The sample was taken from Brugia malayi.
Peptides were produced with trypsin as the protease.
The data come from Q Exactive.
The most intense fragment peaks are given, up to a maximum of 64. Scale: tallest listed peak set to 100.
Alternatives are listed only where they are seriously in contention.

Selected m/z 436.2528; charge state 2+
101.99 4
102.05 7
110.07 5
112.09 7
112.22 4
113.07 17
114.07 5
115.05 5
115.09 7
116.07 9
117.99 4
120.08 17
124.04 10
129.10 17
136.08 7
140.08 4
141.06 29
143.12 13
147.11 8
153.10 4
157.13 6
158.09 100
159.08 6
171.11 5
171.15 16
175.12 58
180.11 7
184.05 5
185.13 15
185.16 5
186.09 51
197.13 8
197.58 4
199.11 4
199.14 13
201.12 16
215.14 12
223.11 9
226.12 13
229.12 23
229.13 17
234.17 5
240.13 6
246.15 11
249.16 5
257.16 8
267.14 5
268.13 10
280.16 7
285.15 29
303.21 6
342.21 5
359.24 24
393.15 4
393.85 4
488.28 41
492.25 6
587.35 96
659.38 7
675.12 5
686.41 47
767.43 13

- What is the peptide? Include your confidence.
  NAVVEIAR [near certain]

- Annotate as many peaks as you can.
  imm E	102.05
imm R-NH3	112.09
internal AV-CO	143.12
internal IA-CO	157.13
a2	158.09
internal AV	171.11
internal VV-CO	171.15
y1	175.12
internal IA	185.13
b2	186.09
internal VV	199.14
internal VE-CO	201.12
internal VE	229.12
y2-NH3	229.13
y2	246.15
a3	257.16
b3-H2O	267.14
b3-NH3	268.13
b3	285.15
y3-NH3	342.21
y3	359.24
y4	488.28
y5	587.35
y6	686.41

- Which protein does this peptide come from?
  BMA-PAT-4 (bma-pat-4, A0A0H5S8R0), residues 163 to 170.

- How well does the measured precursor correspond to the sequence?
  From the calculated m/z, 436.2534, an error of -1.5 ppm follows.